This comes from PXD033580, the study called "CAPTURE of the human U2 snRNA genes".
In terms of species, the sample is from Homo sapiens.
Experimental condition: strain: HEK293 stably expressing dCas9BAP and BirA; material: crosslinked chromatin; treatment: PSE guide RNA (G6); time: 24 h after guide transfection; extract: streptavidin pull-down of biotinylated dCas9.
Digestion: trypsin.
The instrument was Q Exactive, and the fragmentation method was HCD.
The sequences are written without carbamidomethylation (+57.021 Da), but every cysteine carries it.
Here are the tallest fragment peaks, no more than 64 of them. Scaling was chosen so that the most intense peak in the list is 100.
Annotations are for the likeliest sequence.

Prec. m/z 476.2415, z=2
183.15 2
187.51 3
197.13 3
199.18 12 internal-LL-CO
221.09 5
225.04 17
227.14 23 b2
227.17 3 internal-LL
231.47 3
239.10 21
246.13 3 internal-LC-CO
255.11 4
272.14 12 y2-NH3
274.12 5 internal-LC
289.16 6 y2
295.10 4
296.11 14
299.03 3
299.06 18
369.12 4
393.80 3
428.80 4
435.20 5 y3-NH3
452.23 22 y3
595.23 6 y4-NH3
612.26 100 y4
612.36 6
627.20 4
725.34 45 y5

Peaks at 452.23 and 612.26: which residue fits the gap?
Taking the difference yields 160.03, in agreement with cysteine (C) with carbamidomethylation, residue mass 160.03.

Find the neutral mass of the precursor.
The calculation (m/z − 1.00728) × 2 returns 950.468 Da.

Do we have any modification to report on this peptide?
Yes, as follows: acetylation on the N-terminus.

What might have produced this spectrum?
(ac)-ALLCYNR - almost certain

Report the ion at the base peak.
Ion y4 is the peak at m/z 612.26: the last 4 residues (CYNR), charge 1+.

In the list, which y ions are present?
y2, y3, y4 and y5.

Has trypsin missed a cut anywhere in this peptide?
Count: 0.